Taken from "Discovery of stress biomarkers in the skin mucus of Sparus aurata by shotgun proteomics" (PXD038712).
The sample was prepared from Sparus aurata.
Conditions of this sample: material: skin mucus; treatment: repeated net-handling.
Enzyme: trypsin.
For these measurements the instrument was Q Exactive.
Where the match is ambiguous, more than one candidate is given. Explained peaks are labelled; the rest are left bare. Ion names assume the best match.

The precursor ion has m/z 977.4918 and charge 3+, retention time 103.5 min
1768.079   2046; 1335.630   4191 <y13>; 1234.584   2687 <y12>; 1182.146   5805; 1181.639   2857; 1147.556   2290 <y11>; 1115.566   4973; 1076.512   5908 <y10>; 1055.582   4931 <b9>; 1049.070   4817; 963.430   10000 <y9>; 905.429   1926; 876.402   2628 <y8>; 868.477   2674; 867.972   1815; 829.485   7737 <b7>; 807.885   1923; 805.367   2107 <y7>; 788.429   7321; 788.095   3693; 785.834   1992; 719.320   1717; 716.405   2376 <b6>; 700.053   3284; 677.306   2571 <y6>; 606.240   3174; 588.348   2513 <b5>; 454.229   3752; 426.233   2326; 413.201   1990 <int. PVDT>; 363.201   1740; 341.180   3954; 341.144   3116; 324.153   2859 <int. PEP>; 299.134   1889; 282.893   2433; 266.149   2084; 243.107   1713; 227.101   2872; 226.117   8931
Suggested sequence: KFQALQIPEPVDTQTSAISAQEAESNK
Est. probability: 90%
Calculated mass: 2929.4669 Da
Precursor mass error: -4.5 ppm
Explained intensity: 39%
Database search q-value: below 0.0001